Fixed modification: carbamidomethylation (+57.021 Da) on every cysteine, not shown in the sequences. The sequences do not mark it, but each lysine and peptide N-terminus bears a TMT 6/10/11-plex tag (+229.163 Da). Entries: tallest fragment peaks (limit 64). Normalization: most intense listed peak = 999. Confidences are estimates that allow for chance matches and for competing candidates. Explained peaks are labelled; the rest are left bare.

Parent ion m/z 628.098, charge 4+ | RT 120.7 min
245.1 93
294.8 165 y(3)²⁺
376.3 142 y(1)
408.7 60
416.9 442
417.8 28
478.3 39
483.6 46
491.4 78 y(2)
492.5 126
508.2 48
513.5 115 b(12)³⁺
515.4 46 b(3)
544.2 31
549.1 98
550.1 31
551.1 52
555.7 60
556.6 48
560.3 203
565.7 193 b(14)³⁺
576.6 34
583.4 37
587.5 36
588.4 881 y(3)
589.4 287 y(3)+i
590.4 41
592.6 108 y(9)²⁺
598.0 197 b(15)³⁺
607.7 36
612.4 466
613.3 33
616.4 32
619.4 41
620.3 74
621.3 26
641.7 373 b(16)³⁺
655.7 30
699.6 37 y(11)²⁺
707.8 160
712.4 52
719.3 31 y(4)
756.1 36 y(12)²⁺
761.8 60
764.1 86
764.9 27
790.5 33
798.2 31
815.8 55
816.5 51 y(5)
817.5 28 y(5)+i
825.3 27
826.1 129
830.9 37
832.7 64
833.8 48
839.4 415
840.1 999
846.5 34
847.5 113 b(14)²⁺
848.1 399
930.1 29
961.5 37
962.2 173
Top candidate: SVVLM[+15.9949]SHLGRPDGVPMPDK
How sure: 0.55
Runners-up: AVVLM[+15.9949]SHLGRPDGVPM[+15.9949]PDK (0.35)
More than one sequence is compatible with the scan.
Observed mass: 2508.363 Da

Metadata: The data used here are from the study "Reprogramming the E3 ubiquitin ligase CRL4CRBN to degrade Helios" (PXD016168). The analysed material came from Homo sapiens. The sample: run type: fraction series; strain: Jurkat; material: cells; health: T-cell acute lymphoblastic leukemia cell line; time: 4 hours; tmt channels: vehicle (DMSO) x3, ALV1 1 µM, ALV2 1 µM; fraction: 24. Digestion of the proteins employed trypsin. Instrument: Orbitrap Fusion Lumos; fragmentation: CID. Fragment masses are of low resolution, good to about 0.5 m/z.